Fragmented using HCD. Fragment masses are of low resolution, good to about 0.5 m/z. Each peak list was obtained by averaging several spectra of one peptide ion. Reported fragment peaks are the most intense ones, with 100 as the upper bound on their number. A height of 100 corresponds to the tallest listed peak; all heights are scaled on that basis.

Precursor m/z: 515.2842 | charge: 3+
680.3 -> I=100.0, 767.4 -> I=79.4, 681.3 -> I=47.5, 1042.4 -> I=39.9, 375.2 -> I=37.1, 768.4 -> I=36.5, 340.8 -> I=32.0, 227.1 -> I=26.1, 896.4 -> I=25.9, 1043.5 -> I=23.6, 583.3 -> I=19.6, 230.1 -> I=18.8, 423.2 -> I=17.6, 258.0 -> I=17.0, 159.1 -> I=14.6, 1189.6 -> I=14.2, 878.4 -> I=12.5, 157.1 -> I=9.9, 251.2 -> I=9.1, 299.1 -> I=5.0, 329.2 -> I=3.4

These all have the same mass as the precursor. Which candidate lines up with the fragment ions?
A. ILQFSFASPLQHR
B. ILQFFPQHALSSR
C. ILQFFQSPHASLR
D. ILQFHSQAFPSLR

(C)

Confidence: 0.99
Peak labels: 680.3 is y6; 767.4 is y7; 681.3 is y6 13C; 1042.4 is y9; 375.2 is y3; 768.4 is y7 13C; 340.8 is y6 2+; 227.1 is b2; 1043.5 is y9 13C; 583.3 is y5; 1189.6 is y10; 878.4 is y8-NH3; 157.1 is y1-H2O; 299.1 is y8 3+